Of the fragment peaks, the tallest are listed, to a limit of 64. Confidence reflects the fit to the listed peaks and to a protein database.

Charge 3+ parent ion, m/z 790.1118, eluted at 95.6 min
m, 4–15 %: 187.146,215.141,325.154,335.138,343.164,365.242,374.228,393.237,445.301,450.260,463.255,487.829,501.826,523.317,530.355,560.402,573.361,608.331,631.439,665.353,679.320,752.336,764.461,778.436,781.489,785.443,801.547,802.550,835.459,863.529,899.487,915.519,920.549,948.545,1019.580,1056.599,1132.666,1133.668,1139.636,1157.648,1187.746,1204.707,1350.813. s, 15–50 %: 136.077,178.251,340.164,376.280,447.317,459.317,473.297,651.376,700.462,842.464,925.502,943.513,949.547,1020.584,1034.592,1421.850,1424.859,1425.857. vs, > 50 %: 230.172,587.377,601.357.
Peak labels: 376.280: y1, 523.317: y2, 651.376: y4, 764.461: y5, 374.228: b2, 473.297: b3, 601.357: b4, 785.443: b6, 842.464: b7, 943.513: b8, 1056.599: b9, 1157.648: b10, 459.317: y2-CH4SO, 530.355: y3-CH4SO, 587.377: y4-CH4SO, 700.462: y5-CH4SO, 863.529: y6-CH4SO, 1034.592: y8-CH4SO, 925.502: b8-H2O, 1139.636: b10-H2O, 445.301: a3, 573.361: a4, 915.519: a8, 335.138: int. GNY, 343.164: int. PSGT, 136.077: Y immonium, 230.172: cleaved tag
Top candidate: (tmt)-SGVQPSGTITLGNYLGAM(ox)K(tmt), probability 99%
Modifications: a TMT 6/10/11-plex tag on the N-terminus, oxidation on M18 and a TMT 6/10/11-plex tag on K19
Theoretical neutral mass: 2367.2874 Da
Mass error: +11.1 ppm
Bonds covered: 12 of 18
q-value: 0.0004
Protein: Tryptophan--tRNA ligase (trpS, B8FS34)
Cleavage: one end was not made by the enzyme
Order taken from the database: S1-G2, P5-S6, L11-Y14, G16-A17

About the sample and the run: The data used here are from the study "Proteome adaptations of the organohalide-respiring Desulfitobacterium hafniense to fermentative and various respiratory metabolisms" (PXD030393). Origin (species): Desulfitobacterium hafniense DCB-2. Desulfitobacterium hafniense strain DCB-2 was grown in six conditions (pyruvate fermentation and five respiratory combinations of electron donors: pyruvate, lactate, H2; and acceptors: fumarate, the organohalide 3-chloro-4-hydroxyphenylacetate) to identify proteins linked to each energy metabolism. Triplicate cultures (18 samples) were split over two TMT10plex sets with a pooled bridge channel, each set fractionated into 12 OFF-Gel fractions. Conditions of this sample: strain: DCB-2; material: cells; extract: OFF-Gel peptide fraction; fraction: 12. The protein sample was treated with trypsin for digestion. Note that the data were acquired on Orbitrap Fusion Lumos with HCD fragmentation.